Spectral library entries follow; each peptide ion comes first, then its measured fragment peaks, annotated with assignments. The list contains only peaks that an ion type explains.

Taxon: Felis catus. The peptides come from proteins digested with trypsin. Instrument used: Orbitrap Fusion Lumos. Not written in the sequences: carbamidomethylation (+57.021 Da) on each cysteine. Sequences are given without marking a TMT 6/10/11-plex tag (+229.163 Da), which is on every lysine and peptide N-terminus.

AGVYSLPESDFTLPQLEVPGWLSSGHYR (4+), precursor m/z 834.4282
120.080 9 imm. F
136.076 5 imm. Y
159.091 10 imm. W
198.123 3 int. PQ-CO
199.108 3 int. PE-CO
226.118 20 int. PQ
227.102 9 int. PE
243.133 3 int. LE
314.135 4 int. PES
339.202 11 int. LPQ
341.160 5 int. PGW
358.229 2 b(2)
429.161 18 int. PESD
429.301 5 a(3)
440.250 3 int. TLPQ
457.296 15 b(3)
468.245 15 int. PQLE
532.262 4 y(4)
567.313 7 int. PQLEV
580.285 13 y(10)++
619.296 4 y(5)
620.359 18 b(4)
677.277 4 int. PESDFT
679.398 5 a(5)
689.381 21 b(5)-H2O
706.324 9 y(6)
707.392 41 b(5)
792.480 15 a(6)
802.463 11 b(6)-H2O
819.409 8 y(7)
820.475 50 b(6)
863.442 5 y(15)++
1046.572 5 b(8)
1062.510 11 y(9)
1142.537 4 y(10)-NH3
1159.562 100 y(10)
1248.625 6 b(10)
1258.630 13 y(11)
1387.672 8 y(12)
1478.737 3 b(12)-H2O
1500.745 6 y(13)
1725.853 6 y(15)
ID confidence: 99%

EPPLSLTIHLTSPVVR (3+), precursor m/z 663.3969
110.071 56 imm. H
169.133 8 int. PV-CO
173.128 5 int. LS-CO
175.118 17 y(1)
197.128 10 int. PV
201.123 5 int. LS
223.155 16 int. IH-CO
230.170 16 whole tag
251.150 23 int. IH
257.161 4 y(2)-NH3
284.160 15 int. SPV
331.218 6 a(1)
352.197 7 int. TIH
359.212 30 b(1)
395.228 6 int. PPLS
445.764 6 y(8)-H2O++
453.281 8 y(4)-NH3
454.769 31 y(8)++
456.264 18 b(2)
470.308 13 y(4)
557.340 20 y(5)
561.835 5 y(10)++
609.358 26 b(9)++
638.405 5 a(4)
657.392 6 p-H2O+++
658.388 90 y(6)
666.401 43 b(4)
716.419 5 b(11)++
735.423 31 b(5)-H2O
750.933 7 b(12)-H2O++
753.435 58 b(5)
759.939 5 b(12)++
771.471 100 y(7)
815.487 22 y(15)++
838.523 7 a(6)
848.504 4 b(6)-H2O
866.517 24 b(6)
908.530 94 y(8)
939.571 5 a(7)
949.555 30 b(7)-H2O
967.565 55 b(7)
1021.612 22 y(9)
1052.652 8 a(8)
1062.637 14 b(8)-H2O
1080.648 36 b(8)
1122.661 15 y(10)
ID confidence: 99%

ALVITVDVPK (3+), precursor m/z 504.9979
173.128 5 int. TV-CO
187.108 2 int. VD-CO
197.128 1 int. VP
201.123 4 int. TV
215.103 3 int. VD
215.139 1 int. IT
230.170 15 whole tag
237.168 18 y(2)++
273.213 1 a(1)
301.207 5 b(1)
316.150 8 int. TVD
376.276 28 y(1)
386.296 2 a(2)
414.291 17 b(2)
473.329 100 y(2)
485.364 4 a(3)
513.360 46 b(3)
572.397 6 y(3)
598.448 1 a(4)
626.444 36 b(4)
687.424 8 y(4)
709.481 21 b(5)-H2O
727.491 22 b(5)
786.491 1 y(5)
808.546 2 b(6)-H2O
826.561 1 b(6)
941.586 34 b(7)
ID confidence: 99%

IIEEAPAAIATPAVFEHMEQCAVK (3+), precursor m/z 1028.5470
110.071 15 imm. H
169.097 22 int. AP
230.170 43 whole tag
240.134 14 int. APA
268.165 13 int. PAV
315.258 12 a(1)
343.254 29 b(1)
376.275 31 y(1)
456.338 11 b(2)
475.343 14 y(2)
585.381 22 b(3)
616.311 18 y(8)++
706.413 22 y(4)
714.424 44 b(4)
785.460 100 b(5)
834.472 22 y(5)
887.941 23 y(13)++
953.549 30 b(7)
963.512 33 y(6)
995.546 10 b(17)++
1024.588 57 b(8)
1094.552 43 y(7)
1137.670 33 b(9)
1208.709 32 b(10)
1231.609 22 y(8)
1309.758 26 b(11)
1360.657 16 y(9)
1507.720 16 y(10)
1774.883 12 y(13)
ID confidence: 99%